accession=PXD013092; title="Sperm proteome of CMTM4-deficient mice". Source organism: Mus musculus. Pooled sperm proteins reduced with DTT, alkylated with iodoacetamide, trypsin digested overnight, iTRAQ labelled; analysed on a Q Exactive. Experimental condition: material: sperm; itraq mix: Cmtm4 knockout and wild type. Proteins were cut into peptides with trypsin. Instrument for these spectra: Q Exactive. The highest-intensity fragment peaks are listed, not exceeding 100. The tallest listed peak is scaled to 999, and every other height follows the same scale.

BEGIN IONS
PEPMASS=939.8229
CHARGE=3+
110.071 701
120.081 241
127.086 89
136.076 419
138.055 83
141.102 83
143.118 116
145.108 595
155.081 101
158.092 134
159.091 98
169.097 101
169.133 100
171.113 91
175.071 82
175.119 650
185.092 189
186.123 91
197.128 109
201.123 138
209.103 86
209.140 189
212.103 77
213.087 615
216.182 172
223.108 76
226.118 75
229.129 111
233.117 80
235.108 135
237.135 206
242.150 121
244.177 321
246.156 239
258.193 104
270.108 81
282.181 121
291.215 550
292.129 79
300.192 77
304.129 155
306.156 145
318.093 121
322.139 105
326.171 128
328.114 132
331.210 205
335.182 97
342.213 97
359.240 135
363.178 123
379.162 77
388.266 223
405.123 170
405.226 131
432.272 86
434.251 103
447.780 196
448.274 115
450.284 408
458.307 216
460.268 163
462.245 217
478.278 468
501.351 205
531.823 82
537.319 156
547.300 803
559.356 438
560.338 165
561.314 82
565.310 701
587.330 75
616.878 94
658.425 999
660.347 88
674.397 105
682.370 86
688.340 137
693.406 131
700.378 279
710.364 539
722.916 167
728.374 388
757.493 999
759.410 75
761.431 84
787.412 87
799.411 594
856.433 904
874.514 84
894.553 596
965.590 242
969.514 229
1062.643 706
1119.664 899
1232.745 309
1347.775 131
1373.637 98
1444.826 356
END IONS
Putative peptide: (itraq4)-VSFSYAGLSSDDPDLGPAHVVTVIAR (prob. 99%)
Modified residues: an iTRAQ 4-plex tag on the N-terminus; Theoretical neutral mass: 2816.4467 Da; Error: +0.1 ppm; Share of listed intensity explained: 86%; Cleavages seen: 22 of 25; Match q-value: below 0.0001; Measured neutral mass: 2816.447 Da
Fragment assignments: immonium H = 110.07; immonium F = 120.08; internal GP-CO = 127.09; immonium Y = 136.08; internal PA-CO = 141.10; internal GL-CO = 143.12; whole tag = 145.11; internal GP = 155.08; y1-NH3 = 158.09; internal PA = 169.10; internal GL = 171.11; internal SS = 175.07; y1 = 175.12; internal DP-CO = 185.09; internal LS = 201.12; internal AH = 209.10; internal HV-CO = 209.14; internal DP = 213.09; a1 = 216.18; internal GPA = 226.12; y2-NH3 = 229.13; internal SF = 235.11; internal HV = 237.14; internal AGL = 242.15; b1 = 244.18; y2 = 246.16; internal VVT-H2O = 282.18; internal YAG = 292.13; internal VVT = 300.19; internal SFS-H2O = 304.13; internal PAH = 306.16; internal SDD = 318.09; internal SFS = 322.14; internal PDL = 326.17; internal DDP = 328.11; b2 = 331.21; y3-NH3 = 342.21; y3 = 359.24; internal GPAH = 363.18; internal SYAG = 379.16; internal SSDD = 405.12; internal PAHV = 405.23; y8²⁺ = 447.78; a3 = 450.28; y4 = 458.31; b3-H2O = 460.27; b3 = 478.28; y10²⁺ = 531.82; a4 = 537.32; b4-H2O = 547.30; y5 = 559.36; y11²⁺ = 560.34; b4 = 565.31; y12²⁺ = 616.88; y6 = 658.43; y13²⁺ = 674.40; a5 = 700.38; b5-H2O = 710.36; y14²⁺ = 722.92; b5 = 728.37; y7 = 757.49; b6 = 799.41; b7 = 856.43; y8 = 894.55; y9 = 965.59; b8 = 969.51; y10 = 1062.64; y11 = 1119.66; y12 = 1232.75; y13 = 1347.78; b12 = 1373.64; y14 = 1444.83